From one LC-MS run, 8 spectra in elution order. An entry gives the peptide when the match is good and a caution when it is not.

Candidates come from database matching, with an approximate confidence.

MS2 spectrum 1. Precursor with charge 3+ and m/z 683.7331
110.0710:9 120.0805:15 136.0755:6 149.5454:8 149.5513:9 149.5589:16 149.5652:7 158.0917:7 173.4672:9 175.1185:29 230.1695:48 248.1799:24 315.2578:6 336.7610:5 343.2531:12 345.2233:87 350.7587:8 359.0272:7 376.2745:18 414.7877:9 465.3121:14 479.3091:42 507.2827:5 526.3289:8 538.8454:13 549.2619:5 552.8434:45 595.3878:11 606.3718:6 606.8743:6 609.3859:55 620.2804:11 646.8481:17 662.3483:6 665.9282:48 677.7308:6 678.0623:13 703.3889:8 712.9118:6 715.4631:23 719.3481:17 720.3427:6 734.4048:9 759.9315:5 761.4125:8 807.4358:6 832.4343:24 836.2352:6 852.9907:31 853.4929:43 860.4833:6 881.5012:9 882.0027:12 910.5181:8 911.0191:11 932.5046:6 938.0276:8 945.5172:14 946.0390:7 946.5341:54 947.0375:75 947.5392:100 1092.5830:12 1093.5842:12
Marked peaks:
  175.1185 y1 +R
  345.2233 y3 +GI
  620.2804 y5 +C[+57.0215]N[+0.9840]
  719.3481 y6 +V
  832.4343 y7 +L
  945.5172 y8 +I
  1092.5830 y9 +F
  343.2531 b1 +[+229.1629]-L
  350.7587 b2^2 +K[+229.1629]
  414.7877 b3^2 +Q
  479.3091 b4^2 +E
  552.8434 b5^2 +F
  609.3859 b6^2 +I
  665.9282 b7^2 +L
  715.4631 b8^2 +V
  852.9907 b10^2 +C[+57.0215]N[+0.9840]
  881.5012 b11^2 +G
  158.0917 y1-NH3
  315.2578 a1
  677.7308 prec-H2O^3
  678.0623 prec-NH3^3
  120.0805 imm F
  230.1695 whole tag
  853.4929 b10^2+i
  882.0027 b11^2+i
  1093.5842 y9+i
What it could be:
1) [+229.1629]-LK[+229.1629]QEFILVC[+57.0215]N[+0.9840]GIR	99%
Mass error: -4.1 ppm
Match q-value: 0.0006
Protein match: Coatomer subunit beta (CTHT_0034860, G0S6G7)
Location: 93-105
Precursor neutral mass: 2048.177 Da

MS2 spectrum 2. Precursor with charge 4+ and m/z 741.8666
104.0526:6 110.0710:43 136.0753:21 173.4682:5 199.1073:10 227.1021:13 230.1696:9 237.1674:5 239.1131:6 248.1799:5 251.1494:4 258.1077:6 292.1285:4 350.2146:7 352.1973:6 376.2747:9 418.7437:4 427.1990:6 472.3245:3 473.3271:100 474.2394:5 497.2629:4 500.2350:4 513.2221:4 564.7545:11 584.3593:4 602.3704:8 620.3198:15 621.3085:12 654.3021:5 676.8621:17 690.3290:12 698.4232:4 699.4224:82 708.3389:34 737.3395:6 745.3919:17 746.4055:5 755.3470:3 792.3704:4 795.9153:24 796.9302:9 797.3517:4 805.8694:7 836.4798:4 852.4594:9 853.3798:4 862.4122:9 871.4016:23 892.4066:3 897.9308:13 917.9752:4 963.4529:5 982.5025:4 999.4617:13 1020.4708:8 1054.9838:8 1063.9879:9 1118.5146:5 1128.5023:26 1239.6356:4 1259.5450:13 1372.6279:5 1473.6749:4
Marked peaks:
  376.2747 y1 +K[+229.1629]
  473.3271 y2 +P
  237.1674 y2^2
  602.3704 y3 +E
  699.4224 y4 +P
  350.2146 y4^2
  836.4798 y5 +H
  418.7437 y5^2
  1239.6356 y9
  620.3198 y9^2
  676.8621 y10^2 +L
  745.3919 y11^2 +H
  497.2629 y11^3
  795.9153 y12^2 +T
  852.4594 y13^2 +I
  917.9752 y14^2 +M
  982.5025 y15^2 +E
  474.2394 b2 +[+229.1629]-DE
  621.3085 b3 +F
  708.3389 b4 +S
  871.4016 b5 +Y
  999.4617 b6 +Q
  1128.5023 b7 +E
  1259.5450 b8 +M
  1372.6279 b9 +I
  1473.6749 b10 +T
  805.8694 b11^2 +H
  862.4122 b12^2 +L
  897.9308 b13^2 +A
  963.4529 b14^2 +M
  1020.4708 b15^2 +N
  1063.9879 b16^2 +S
  755.3470 b17^3 +H
  584.3593 y3-H2O
  690.3290 b4-H2O
  797.3517 b11-NH3^2
  1054.9838 b16-H2O^2
  199.1073 internal-PE-CO
  227.1021 internal-PE
  239.1131 internal-TH
  251.1494 internal-HL
  258.1077 internal-QE
  292.1285 internal-YQ
  352.1973 internal-ITH
  104.0526 imm M
  110.0710 imm H
  136.0753 imm Y
  230.1696 whole tag
What it could be:
1) [+229.1629]-DEFSYQEMITHLAMNSHPEPK[+229.1629] as its M+2 isotope	99%
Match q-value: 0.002
Protein match: Spermidine synthase-like protein (CTHT_0062570, G0SE62)
Location: 71-91
Precursor neutral mass: 2963.437 Da (M+2 peak)

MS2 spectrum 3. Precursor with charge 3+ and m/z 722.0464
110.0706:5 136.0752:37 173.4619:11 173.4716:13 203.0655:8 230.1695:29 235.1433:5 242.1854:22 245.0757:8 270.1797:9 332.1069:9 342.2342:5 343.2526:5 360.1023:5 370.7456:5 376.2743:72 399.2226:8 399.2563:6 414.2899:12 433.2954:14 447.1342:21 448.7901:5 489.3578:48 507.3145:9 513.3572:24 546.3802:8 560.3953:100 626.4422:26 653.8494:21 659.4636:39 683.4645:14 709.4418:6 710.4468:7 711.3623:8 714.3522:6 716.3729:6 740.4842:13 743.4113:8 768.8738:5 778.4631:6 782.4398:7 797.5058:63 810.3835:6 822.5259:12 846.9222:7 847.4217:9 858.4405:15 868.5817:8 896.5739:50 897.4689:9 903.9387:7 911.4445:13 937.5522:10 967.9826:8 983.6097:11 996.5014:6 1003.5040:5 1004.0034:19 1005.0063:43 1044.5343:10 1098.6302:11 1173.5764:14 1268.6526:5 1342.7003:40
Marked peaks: nothing assigned
What it could be: no peptide assigned
Precursor neutral mass: 2163.117 Da

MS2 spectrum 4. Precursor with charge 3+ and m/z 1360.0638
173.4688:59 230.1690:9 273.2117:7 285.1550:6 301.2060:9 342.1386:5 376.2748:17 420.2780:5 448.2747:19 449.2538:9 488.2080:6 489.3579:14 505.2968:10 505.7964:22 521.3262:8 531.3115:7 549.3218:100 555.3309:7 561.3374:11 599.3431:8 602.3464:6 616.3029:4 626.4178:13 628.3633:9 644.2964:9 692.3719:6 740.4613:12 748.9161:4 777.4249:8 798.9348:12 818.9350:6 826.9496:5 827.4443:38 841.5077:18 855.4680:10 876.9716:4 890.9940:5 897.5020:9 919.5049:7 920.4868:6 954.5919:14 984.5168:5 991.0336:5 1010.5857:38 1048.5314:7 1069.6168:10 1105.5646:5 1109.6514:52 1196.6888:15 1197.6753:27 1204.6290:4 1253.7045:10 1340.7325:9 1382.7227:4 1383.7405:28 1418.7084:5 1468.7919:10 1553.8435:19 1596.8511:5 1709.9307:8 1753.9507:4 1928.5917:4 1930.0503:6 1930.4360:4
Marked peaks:
  376.2748 y1 +K[+229.1629]
  489.3579 y2 +L
  626.4178 y3 +H
  740.4613 y4 +N
  841.5077 y5 +T
  954.5919 y6 +L
  1069.6168 y7 +D
  1197.6753 y9 +GA
  599.3431 y9^2
  1383.7405 y11 +GE
  692.3719 y11^2
  748.9161 y12^2 +I
  1553.8435 y13 +G
  777.4249 y13^2
  1709.9307 y15 +GV
  855.4680 y15^2
  890.9940 y16^2 +A
  919.5049 y17^2 +G
  301.2060 b1 +[+229.1629]-A
  448.2747 b2 +F
  549.3218 b3 +T
  897.5020 b7
  1010.5857 b8 +L
  1109.6514 b9 +V
  1196.6888 b10 +S
  1253.7045 b11 +G
  1340.7325 b12 +S
  1468.7919 b13 +Q
  1596.8511 b14 +Q
  531.3115 b3-H2O
  628.3633 b4-H2O
  273.2117 a1
  420.2780 a2
  521.3262 a3
  285.1550 internal-QGV
  561.3374 internal-PPPGLV
  230.1690 whole tag
What it could be:
1) [+229.1629]-AFTPPPGLVSGSQQGVMTLAAGAGVGIGEGADLTNHLK[+229.1629] as its M+1 isotope	99%
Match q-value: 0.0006
Protein match: 2-oxoglutarate dehydrogenase, mitochondrial (CTHT_0001270, G0RZ09)
Location: 106-143
Precursor neutral mass: 4077.170 Da (M+1 peak)

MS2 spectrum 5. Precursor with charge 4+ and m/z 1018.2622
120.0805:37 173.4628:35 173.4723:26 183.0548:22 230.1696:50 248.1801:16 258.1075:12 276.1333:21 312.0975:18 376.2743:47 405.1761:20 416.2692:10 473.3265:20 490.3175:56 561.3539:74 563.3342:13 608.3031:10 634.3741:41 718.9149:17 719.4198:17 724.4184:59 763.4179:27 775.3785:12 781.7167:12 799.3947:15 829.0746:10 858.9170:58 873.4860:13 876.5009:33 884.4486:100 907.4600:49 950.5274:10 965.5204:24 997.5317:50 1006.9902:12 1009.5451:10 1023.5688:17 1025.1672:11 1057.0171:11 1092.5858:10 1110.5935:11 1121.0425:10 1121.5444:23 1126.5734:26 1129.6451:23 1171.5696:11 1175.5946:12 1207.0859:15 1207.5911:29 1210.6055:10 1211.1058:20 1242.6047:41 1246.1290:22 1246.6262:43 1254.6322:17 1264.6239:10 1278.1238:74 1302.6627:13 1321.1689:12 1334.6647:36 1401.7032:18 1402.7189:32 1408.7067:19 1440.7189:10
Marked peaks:
  376.2743 y1 +K[+229.1629]
  490.3175 y2 +N
  561.3539 y3 +A
  724.4184 y4 +Y
  884.4486 y5 +C[+57.0215]
  997.5317 y6 +I
  1126.5734 y7 +E
  1254.6322 y8 +Q
  1401.7032 y9 +F
  634.3741 b3 +[+229.1629]-YQL
  763.4179 b4 +E
  876.5009 b5 +L
  1023.5688 b6 +F
  1110.5935 b7 +S
  858.9170 b12^2
  1057.0171 b16^2
  1121.0425 b17^2 +Q
  1171.5696 b18^2 +T
  1207.0859 b19^2 +A
  1242.6047 b20^2 +A
  1278.1238 b21^2 +A
  1334.6647 b22^2 +I
  1092.5858 b7-H2O
  258.1075 internal-QE
  276.1333 internal-FQ
  405.1761 internal-FQE
  120.0805 imm F
  230.1696 whole tag
  1121.5444 b17^2+i
  1207.5911 b19^2+i
What it could be:
1) [+229.1629]-YQLELFSM[+15.9949]MN[+0.9840]GRPPTTQTAAAIFQEIC[+57.0215]YANK[+229.1629] as its M+1 isotope	90%
Protein match: Proteasome subunit beta (CTHT_0000100, G0RXR3)
Location: 90-120
Precursor neutral mass: 4069.020 Da (M+1 peak)

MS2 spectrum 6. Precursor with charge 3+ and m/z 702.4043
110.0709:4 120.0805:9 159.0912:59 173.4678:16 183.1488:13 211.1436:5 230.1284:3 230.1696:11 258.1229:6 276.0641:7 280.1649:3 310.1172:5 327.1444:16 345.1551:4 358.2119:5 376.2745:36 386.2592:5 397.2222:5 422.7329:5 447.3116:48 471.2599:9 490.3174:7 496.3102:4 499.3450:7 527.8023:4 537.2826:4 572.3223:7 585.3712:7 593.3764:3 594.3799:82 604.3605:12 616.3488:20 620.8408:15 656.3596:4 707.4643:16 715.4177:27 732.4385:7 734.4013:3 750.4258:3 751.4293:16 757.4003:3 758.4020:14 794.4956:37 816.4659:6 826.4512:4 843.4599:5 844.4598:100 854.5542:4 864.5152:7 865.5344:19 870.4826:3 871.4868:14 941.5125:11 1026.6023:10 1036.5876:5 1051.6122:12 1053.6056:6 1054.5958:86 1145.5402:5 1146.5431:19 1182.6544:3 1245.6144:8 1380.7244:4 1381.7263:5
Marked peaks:
  376.2745 y1 +K[+229.1629]
  447.3116 y2 +A
  594.3799 y3 +F
  707.4643 y4 +L
  794.4956 y5 +S
  865.5344 y6 +A
  1051.6122 y7 +W
  386.2592 b2 +[+229.1629]-GV
  616.3488 b4 +TE
  715.4177 b5 +V
  844.4598 b6 +E
  941.5125 b7 +P
  1054.5958 b8 +I
  826.4512 b6-H2O
  1036.5876 b8-H2O
  1380.7244 b11-H2O
  816.4659 a6
  1026.6023 a8
  183.1488 internal-PI-CO
  211.1436 internal-PI
  230.1284 internal-WA-CO
  258.1229 internal-WA
  327.1444 internal-WAS-H2O
  345.1551 internal-WAS
  397.2222 internal-PIW
  120.0805 imm F
  159.0912 imm W
  230.1696 whole tag
  1381.7263 b11-H2O+i
What it could be:
1) [+229.1629]-GVTEVEPIWASLFAK[+229.1629]	99%
Mass error: -3.0 ppm
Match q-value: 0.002
Protein match: Large ribosomal subunit protein P1 (CTHT_0063710, G0SEG9)
Location: 35-49
Precursor neutral mass: 2104.191 Da

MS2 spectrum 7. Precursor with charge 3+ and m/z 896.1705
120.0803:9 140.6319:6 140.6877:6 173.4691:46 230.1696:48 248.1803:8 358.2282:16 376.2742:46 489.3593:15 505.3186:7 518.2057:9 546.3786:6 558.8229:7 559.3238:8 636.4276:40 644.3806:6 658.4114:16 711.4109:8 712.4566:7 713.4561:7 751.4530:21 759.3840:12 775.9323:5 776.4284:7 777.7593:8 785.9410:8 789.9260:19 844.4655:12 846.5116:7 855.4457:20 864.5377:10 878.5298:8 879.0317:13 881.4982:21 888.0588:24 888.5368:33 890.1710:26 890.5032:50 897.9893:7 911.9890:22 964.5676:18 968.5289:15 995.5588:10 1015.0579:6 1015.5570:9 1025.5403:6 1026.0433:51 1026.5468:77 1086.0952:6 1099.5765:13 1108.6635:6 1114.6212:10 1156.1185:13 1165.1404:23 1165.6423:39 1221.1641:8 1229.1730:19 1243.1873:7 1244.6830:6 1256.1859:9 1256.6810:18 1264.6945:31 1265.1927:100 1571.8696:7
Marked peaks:
  376.2742 y1 +K[+229.1629]
  489.3593 y2 +L
  636.4276 y3 +F
  751.4530 y4 +D
  864.5377 y5 +L
  1108.6635 y7 +ML
  785.9410 y11^2
  964.5676 y12^2 +K[+229.1629]
  1114.6212 y15^2 +GNE
  1165.1404 y16^2 +T
  358.2282 b1 +[+229.1629]-Q
  759.3840 b5
  558.8229 b6^2 +K[+229.1629]
  789.9260 b10^2
  855.4457 b11^2 +M
  911.9890 b12^2 +L
  968.5289 b13^2 +L
  1026.0433 b14^2 +D
  1099.5765 b15^2 +F
  1156.1185 b16^2 +L
  890.1710 prec-H2O^3
  890.5032 prec-NH3^3
  120.0803 imm F
  230.1696 whole tag
  559.3238 b6^2+i
  1026.5468 b14^2+i
  1165.6423 y16^2+i
What it could be:
1) [+229.1629]-QTGNEK[+229.1629]PTLEMLLDFLK[+229.1629] and a sodium ion in place of a proton (+21.982 Da), position not fixed by the fragments	90%
Protein match: peptidylprolyl isomerase (CTHT_0030680, G0S447)
Location: 801-817
Precursor neutral mass: 2685.490 Da

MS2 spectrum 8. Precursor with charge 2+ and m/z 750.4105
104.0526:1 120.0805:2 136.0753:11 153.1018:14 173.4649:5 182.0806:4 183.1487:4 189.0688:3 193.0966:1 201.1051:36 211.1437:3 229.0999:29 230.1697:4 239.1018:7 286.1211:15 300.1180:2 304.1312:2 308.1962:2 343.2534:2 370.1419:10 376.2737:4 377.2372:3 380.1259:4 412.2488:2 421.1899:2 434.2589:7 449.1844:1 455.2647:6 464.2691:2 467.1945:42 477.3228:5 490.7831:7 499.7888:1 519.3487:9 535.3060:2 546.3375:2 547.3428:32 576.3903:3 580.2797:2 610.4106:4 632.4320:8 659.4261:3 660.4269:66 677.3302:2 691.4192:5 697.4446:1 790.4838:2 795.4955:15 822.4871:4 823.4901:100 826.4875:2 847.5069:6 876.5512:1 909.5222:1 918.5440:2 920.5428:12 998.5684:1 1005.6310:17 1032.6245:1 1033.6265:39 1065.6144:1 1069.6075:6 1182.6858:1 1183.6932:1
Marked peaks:
  182.0806 y1 +Y
  239.1018 y2 +G
  370.1419 y3 +M
  467.1945 y4 +P
  580.2797 y5 +L
  677.3302 y6 +P
  377.2372 b1 +[+229.1629]-F
  434.2589 b2 +G
  547.3428 b3 +L
  660.4269 b4 +L
  823.4901 b5 +Y
  920.5428 b6 +P
  1033.6265 b7 +L
  449.1844 y4-H2O
  519.3487 a3
  632.4320 a4
  795.4955 a5
  1005.6310 a7
  183.1487 internal-PL-CO
  189.0688 internal-MG
  201.1051 internal-PM-CO
  211.1437 internal-PL
  229.0999 internal-PM
  286.1211 internal-PMG
  308.1962 internal-PLP
  104.0526 imm M
  120.0805 imm F
  136.0753 imm Y
  230.1697 whole tag
What it could be:
1) [+229.1629]-FGLLYPLPMGY	99%
Mass error: -2.2 ppm
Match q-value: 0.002
Protein match: Putative mitochondrial outer membrane beta-barrel protein (CTHT_0046540, G0S9N6)
Location: 337-347
Precursor neutral mass: 1498.806 Da

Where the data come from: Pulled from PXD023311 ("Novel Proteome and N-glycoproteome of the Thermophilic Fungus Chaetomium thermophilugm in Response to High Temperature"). The analysed material came from Thermochaetoides thermophila. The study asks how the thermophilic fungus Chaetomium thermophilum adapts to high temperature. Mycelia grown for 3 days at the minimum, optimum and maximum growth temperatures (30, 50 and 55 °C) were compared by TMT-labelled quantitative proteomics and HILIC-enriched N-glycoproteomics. Mycelium ground in liquid nitrogen, phenol extraction, trypsin digestion, TMT-10plex labelling, high-pH reversed-phase fractionation; HILIC glycopeptide enrichment with PNGase F deglycosylation; nanoLC-MS/MS data-dependent acquisition on Orbitrap. Sample details: strain: CGMCC 3.17990; material: mycelium; medium: CCM medium; time: 3 days growth; temperature: 30, 50 and 55 °C mixed in one TMT set; fraction: 17. Protein cleavage by trypsin. Spectra were recorded on Q Exactive Plus using HCD fragmentation.